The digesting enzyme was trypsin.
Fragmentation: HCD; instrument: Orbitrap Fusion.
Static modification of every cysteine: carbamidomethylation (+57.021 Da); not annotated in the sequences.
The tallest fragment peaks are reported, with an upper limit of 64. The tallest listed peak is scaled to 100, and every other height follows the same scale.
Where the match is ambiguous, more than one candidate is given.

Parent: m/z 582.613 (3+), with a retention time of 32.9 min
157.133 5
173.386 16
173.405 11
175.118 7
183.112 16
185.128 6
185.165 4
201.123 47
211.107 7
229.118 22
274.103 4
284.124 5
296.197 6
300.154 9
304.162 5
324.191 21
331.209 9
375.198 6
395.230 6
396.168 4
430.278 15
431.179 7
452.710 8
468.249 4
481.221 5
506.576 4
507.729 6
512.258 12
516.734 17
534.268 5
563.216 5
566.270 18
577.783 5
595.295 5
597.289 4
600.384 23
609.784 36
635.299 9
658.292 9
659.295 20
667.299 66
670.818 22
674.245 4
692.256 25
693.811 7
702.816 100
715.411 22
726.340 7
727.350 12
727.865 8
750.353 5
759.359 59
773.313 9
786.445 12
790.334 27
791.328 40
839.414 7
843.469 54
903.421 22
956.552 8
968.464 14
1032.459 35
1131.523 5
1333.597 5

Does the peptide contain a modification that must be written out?
Yes, the peptide bears oxidation on M11.

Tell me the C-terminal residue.
The residue is arginine (R).

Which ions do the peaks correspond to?
175.118 is y1 +R, 304.162 is y2 +E, 375.198 is y3 +A, 512.258 is y4 +H, 659.295 is y5 +M(+15.99), 790.334 is y6 +M, 903.421 is y7 +L, 1032.459 is y8 +E, 516.734 is y8++, 1131.523 is y9 +V, 566.270 is y9++, 609.784 is y10++ +S, 1333.597 is y11 +D, 667.299 is y11++, 702.816 is y12++ +A, 759.359 is y13++ +I, 506.576 is y13+++, 229.118 is b2 +EV, 595.295 is y5-CH4SO, 726.340 is y6-CH4SO, 773.313 is y6-NH3, 839.414 is y7-CH4SO, 968.464 is y8-CH4SO, 507.729 is y8-H2O++, 534.268 is y9-CH4SO++, 577.783 is y10-CH4SO++, 635.299 is y11-CH4SO++, 658.292 is y11-H2O++, 670.818 is y12-CH4SO++, 693.811 is y12-H2O++, 750.353 is y13-H2O++, 211.107 is b2-H2O, 324.191 is b3-H2O, 395.230 is b4-H2O, 597.289 is b6-H2O, 201.123 is a2, 157.133 is internal-IA-CO, 185.128 is internal-IA, 274.103 is internal-ADS, 300.154 is internal-IAD, 431.179 is internal-DSVE

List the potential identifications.
1) EVIADSVELMM(+15.99)HAER 98%
Further peaks fit a co-eluting peptide: M(+15.99)QSEAEVLGADGIVGVR [z=3] - 331.209 is y3, 430.278 is y4, 563.216 is b5, 600.384 is y6, 692.256 is b6, 715.411 is y7, 786.445 is y8, 791.328 is b7, 843.469 is y9, 956.552 is y10